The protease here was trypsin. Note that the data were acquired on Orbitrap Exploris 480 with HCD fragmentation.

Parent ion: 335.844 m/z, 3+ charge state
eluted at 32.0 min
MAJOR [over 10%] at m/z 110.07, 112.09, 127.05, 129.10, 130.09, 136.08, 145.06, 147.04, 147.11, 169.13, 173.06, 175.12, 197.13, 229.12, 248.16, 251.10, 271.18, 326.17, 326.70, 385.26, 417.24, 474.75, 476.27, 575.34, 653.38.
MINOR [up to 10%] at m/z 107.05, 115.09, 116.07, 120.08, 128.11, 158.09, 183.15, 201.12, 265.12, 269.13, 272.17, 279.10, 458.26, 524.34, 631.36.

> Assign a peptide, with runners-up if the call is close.
  GDYERPLR (prob. 99%)

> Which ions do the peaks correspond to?
y1: 175.12
y3: 385.26
y4²⁺: 271.18
y6²⁺: 417.24
y7²⁺: 474.75
b2: 173.06
y1-NH3: 158.09
y4-NH3: 524.34
y5-NH3: 653.38
y5-H2O²⁺: 326.70
a2: 145.06
DY-CO internal: 251.10
DY internal: 279.10
Imm-R-NH3: 112.09
Imm-Y: 136.08